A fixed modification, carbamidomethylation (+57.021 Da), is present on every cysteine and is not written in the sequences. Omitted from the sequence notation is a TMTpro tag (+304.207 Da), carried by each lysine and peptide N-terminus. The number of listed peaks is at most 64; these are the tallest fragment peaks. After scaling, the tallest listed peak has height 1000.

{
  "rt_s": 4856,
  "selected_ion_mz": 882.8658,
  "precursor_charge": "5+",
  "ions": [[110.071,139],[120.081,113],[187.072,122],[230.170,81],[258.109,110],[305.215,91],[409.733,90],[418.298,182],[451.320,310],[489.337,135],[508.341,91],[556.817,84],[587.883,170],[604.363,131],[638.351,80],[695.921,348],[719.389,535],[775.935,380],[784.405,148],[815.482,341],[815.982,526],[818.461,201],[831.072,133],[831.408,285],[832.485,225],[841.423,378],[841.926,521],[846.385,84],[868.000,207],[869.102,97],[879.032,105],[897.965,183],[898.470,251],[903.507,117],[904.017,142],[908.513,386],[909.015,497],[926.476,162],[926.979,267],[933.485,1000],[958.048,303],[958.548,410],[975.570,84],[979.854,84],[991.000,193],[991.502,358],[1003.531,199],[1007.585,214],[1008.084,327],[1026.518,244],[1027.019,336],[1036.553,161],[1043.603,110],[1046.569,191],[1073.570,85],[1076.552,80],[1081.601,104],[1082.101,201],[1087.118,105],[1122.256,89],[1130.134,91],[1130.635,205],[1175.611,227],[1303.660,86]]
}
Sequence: LADDVDLEQVANETHGHVGADLAALCSEAALQAIRK picked at isotope +1
Probability correct: 70%
Other contenders: LADDVDLEQVAN[Deamidated]ETHGHVGADLAALCSEAALQAIRK 15%; other 15%
Deamidation and a 13C precursor both add about 1 Da.
From protein: Transitional endoplasmic reticulum ATPase (VCP, P55072)
Identified fragments under the best match: b6 at 933.49; b4 at 719.39; y11++ at 775.94; y10++ at 695.92; y1 at 451.32; b21+++ 13C at 831.41; b8 at 1175.61; y12++ at 832.49; y13++ at 868.00; y18++ 13C at 1082.10; b5 at 818.46; b7 at 1046.57; b1 at 418.30; y8++ at 587.88; y14++ 13C at 904.02; imm H at 110.07; b2 at 489.34; b21+++ at 831.07; b3 at 604.36; y14++ at 903.51; y18++ at 1081.60; whole tag at 305.22; b9 at 1303.66

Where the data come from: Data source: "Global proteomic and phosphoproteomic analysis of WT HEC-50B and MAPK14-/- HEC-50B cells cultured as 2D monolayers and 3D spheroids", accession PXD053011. Source organism: Homo sapiens. Sample details: strain: HEC-50B; material: cells; time: 12 days culture; extract: phosphopeptides (Fe-NTA enrichment); mixed conditions: wild type and MAPK14 knockout, 2D monolayer and 3D spheroid; fraction: 2. The digesting enzyme was trypsin. Mass spectrometer Orbitrap Exploris 480, fragmentation HCD.